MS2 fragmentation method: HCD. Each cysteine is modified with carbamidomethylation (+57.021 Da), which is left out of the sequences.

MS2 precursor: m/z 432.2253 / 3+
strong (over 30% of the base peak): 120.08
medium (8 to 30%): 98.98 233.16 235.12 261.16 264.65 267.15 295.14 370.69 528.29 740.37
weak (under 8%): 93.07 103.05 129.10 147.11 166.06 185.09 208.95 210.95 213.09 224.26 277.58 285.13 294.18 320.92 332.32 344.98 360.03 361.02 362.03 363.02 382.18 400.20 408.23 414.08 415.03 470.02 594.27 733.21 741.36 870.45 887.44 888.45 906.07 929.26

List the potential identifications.
FFLFPDPHFK
Estimated probability: 99%

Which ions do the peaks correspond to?
ion	m/z
imm(F)	120.08
y1-H2O	129.10
y1	147.11
int. PD-CO	185.09
int. PD	213.09
int. FL-CO	233.16
int. PH	235.12
int. FL	261.16
y4(2+)	264.65
a2	267.15
int. HF	285.13
y2	294.18
b2	295.14
y6(2+)	370.69
int. PHF	382.18
b3	408.23
y4	528.29
int. PDPHF	594.27
y6	740.37
y7	887.44

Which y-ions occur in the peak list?
y1, y2, y4, y6 and y7.